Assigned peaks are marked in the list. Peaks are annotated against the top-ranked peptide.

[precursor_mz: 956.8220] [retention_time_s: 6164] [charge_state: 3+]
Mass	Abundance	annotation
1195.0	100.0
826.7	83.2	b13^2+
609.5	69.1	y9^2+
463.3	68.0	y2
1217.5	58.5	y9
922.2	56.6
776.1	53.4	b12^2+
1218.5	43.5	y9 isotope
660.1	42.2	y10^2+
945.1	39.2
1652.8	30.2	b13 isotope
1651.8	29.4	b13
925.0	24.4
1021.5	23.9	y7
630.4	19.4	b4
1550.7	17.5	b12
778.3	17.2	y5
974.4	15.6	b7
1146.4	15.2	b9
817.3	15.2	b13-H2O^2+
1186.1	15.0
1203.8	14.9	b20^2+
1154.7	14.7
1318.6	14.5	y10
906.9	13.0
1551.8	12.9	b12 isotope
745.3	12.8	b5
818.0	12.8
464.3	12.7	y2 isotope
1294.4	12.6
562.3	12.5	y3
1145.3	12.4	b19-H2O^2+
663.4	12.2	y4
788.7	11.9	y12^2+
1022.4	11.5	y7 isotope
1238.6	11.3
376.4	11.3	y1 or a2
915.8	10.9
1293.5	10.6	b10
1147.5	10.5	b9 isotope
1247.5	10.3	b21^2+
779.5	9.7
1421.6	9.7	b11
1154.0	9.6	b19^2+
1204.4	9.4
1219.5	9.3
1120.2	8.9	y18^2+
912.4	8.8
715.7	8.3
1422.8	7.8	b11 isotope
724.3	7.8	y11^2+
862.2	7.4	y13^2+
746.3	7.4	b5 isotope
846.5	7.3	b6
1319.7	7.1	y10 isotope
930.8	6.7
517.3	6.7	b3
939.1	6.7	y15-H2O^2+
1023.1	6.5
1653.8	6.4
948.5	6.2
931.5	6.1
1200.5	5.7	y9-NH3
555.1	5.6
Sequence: [TMT6plex]-SSLLDTQGDFQETPVDQDTVSK[TMT6plex] (firm)
Formula: C117[13C]8H200N28[15N]2O46
Theoretical neutral mass: 2867.4442 Da
Mass error: -0.0 ppm
Explained intensity: 69%
Bonds covered: 16 of 21
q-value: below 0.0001
Observed mass: 2867.444 Da
Order taken from the database: S1-L3, G8-D9, P14-V15, D16-Q17

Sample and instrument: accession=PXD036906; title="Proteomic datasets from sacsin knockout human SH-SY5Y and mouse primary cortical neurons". Organism(s): Mus musculus. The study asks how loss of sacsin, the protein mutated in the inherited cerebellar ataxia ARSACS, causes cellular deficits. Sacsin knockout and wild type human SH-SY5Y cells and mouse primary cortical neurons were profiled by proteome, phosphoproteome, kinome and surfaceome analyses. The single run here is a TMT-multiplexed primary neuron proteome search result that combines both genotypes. The digestion used trypsin. Fragmented by CID. Fragment tolerance: 0.5 m/z.